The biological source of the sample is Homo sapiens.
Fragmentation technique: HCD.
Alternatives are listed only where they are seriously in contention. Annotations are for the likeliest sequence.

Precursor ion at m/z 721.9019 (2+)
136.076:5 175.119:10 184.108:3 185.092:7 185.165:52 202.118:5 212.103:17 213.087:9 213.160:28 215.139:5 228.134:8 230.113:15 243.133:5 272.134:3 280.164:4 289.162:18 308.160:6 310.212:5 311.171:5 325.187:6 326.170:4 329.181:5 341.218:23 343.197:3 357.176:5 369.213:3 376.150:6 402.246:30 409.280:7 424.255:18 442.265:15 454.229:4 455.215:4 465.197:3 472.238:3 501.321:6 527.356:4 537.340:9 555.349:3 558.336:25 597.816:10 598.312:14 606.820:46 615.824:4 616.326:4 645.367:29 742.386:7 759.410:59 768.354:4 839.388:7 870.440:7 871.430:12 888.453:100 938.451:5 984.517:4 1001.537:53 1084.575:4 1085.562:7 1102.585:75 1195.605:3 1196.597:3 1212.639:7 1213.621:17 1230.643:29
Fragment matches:
175.119	y1
185.165	a2
202.118	int QT-CO
212.103	int QT-H2O
213.160	b2
215.139	int TL
228.134	int VQ
230.113	int QT
243.133	int LE
272.134	y2-NH3
289.162	y2
311.171	int VQT-H2O
325.187	int QTL-H2O
329.181	int VQT
341.218	b3
343.197	int QTL
357.176	int LEN
402.246	y3
424.255	b4-H2O
442.265	b4
472.238	int QTLE
527.356	a5
537.340	b5-H2O
555.349	b5
558.336	y5
606.820	y11-H2O++
615.824	y11++
616.326	y11++ isotope
645.367	y6
742.386	y7-NH3
759.410	y7
870.440	y8-H2O
871.430	y8-NH3
888.453	y8
984.517	y9-NH3
1001.537	y9
1084.575	y10-H2O
1085.562	y10-NH3
1102.585	y10
1212.639	y11-H2O
1213.621	y11-NH3
1230.643	y11
Possible peptides:
1. LVQTLENSGVLNR	99%
Modified residues: none
Monoisotopic mass: 1441.7889 Da
Precursor error: +0.2 ppm
Intensity explained: 87%
Bonds covered: 10 of 12
Protein match: Centrosomal protein 43 (CEP43, O95684)
Location: 20-32
Protein's organism: Homo sapiens
Order not fixed by the main ion series: L1-V2, G9-V10